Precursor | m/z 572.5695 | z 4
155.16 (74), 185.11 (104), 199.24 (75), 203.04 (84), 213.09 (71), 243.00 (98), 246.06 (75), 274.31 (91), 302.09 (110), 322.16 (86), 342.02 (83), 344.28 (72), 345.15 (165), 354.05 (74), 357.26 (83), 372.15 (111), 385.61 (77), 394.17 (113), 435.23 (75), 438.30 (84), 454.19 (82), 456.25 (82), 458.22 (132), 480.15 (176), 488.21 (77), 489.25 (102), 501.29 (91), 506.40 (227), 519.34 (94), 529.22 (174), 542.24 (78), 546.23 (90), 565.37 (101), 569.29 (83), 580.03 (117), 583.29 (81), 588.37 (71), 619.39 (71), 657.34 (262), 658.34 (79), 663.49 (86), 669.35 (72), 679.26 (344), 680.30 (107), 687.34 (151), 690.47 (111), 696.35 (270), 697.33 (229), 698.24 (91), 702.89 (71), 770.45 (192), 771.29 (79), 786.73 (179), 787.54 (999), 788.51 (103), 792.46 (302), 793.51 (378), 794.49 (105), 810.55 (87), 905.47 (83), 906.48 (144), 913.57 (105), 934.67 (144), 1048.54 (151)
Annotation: 185.11 = y1 +R(+10); 322.16 = y2 +H; 435.23 = y3 +I; 506.40 = y4 +A; 619.39 = y5 +I; 690.47 = y6 +A; 787.54 = y7 +P; 934.67 = y8 +F; 1048.54 = y9 +N; 702.89 = y12²⁺ +VEQ; 345.15 = b3 +C(cam)IA; 458.22 = b4 +L; 529.22 = b5 +A; 657.34 = b6 +Q; 770.45 = b7 +L; 488.21 = y4-H2O; 489.25 = y4-NH3; 246.06 = a2; 658.34 = b6 iso1; 771.29 = b7 iso1; 788.51 = y7 iso1
Peptide: C(cam)IALAQLLVEQNFPAIAIHR(+10), confident, 99%
Modified residues: carbamidomethylation on C1 and a heavy SILAC label on R20
Calculated mass: 2286.2546 Da
Precursor mass error: -2.5 ppm
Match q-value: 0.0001
Taxon: Homo sapiens
Order not fixed by the main ion series: C1-A3, V9-Q11

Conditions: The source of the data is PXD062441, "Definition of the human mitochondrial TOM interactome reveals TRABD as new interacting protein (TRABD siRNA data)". Organism of origin: Homo sapiens. Sample conditions: strain: HEK293 Flp-In T-REx; material: whole cell lysate; medium: SILAC DMEM high glucose with 10% dialyzed FBS; time: 72 h after siRNA transfection; silac mix: TRABD siRNA versus non-targeting siRNA. Digestion: trypsin. The mass spectrometer used was Orbitrap Ascend, with HCD as the fragmentation method. The fragment scans are low resolution (about ±0.5 m/z).